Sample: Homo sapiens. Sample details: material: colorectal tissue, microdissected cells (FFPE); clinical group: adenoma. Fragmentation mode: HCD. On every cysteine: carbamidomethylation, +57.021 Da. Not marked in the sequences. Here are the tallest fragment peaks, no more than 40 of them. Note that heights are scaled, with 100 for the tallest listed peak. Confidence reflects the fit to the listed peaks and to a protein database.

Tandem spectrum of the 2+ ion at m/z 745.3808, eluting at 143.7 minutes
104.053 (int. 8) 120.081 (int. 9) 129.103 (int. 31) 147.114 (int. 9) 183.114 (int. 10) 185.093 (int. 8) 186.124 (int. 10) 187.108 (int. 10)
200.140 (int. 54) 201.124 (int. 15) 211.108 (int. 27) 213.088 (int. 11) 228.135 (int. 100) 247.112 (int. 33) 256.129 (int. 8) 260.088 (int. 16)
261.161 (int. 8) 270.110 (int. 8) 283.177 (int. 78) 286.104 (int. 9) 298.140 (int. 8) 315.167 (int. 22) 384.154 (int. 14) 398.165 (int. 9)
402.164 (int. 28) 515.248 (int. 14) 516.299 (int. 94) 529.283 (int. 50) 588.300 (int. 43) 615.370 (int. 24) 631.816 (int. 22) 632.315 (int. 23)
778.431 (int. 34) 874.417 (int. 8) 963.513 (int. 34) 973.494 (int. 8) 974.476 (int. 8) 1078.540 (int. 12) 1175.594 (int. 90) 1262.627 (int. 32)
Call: NLSPDGQYVPRIM
Confidence: secure
Modifications: none
Molecular formula: C65H104N18O20S
Precursor mass error: +5.1 ppm
Bond coverage: 7 of 12
Source protein: Anterior gradient protein 3 (AGR3, Q8TD06)
Protein's organism: Homo sapiens
Observed mass: 1488.747 Da
Order not shown by the fragments: N1-L2, G6-Q7, P10-M13
Peak labels: 228.135 [b2] | 516.299 [y4] | 1175.594 [y10] | 200.140 [a2] | 588.300 [y10^2] | 963.513 [y8] | 778.431 [y6] | 1262.627 [y11] | 211.108 [b2-NH3] | 615.370 [y5] | 632.315 [y11^2 M+1] | 315.167 [b3] | 631.816 [y11^2] | 201.124 [internal-LS] | 1078.540 [y9] | 213.088 [internal-PD] | 183.114 [internal-LS-H2O] | 298.140 [b3-NH3] | 185.093 [internal-SP] | 104.053 [M immonium] | 270.110 [internal-PDG]